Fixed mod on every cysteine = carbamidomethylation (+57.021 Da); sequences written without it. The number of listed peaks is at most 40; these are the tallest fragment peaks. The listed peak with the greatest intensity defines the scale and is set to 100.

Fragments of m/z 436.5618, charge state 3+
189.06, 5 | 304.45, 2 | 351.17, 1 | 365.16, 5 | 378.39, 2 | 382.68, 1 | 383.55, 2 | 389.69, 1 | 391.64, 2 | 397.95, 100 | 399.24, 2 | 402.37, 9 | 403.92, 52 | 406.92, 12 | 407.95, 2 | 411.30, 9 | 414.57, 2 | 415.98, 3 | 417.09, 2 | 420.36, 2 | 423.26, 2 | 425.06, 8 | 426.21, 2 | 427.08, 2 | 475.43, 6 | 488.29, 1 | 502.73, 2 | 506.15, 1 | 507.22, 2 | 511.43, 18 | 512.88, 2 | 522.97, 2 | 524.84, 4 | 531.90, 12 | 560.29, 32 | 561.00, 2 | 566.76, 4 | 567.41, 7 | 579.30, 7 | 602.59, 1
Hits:
- STAVTLRPAPS[+79.9663]K (confident, 99%)
Molecular formula: C53H95N16O20P; Error: -0.8 ppm; Explained intensity: 44%; From protein: Cation/H(+) antiporter 20 (CHX20, Q9M353); Position in protein: 692-703; Measured neutral mass: 1306.664 Da
Annotated peaks: 189.06 b2; 365.16 b7^2; 403.92 p-H3PO4^3; 411.30 y3; 425.06 y7^2; 475.43 y8^2; 511.43 y10-H3PO4^2; 524.84 y9^2; 560.29 y10^2; 579.30 y5

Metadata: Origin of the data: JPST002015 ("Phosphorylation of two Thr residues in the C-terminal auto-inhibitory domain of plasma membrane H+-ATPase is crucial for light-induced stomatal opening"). The material is from Arabidopsis thaliana. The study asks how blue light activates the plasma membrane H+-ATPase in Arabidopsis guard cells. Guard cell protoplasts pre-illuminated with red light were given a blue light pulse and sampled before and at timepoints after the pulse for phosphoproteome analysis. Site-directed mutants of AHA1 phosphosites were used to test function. Recorded for this sample: material: guard cell protoplasts; extract: phosphopeptides (HAMMOC enrichment). The digestion used trypsin. MS used: LTQ Orbitrap. Fragment m/z values are accurate only to about 0.5.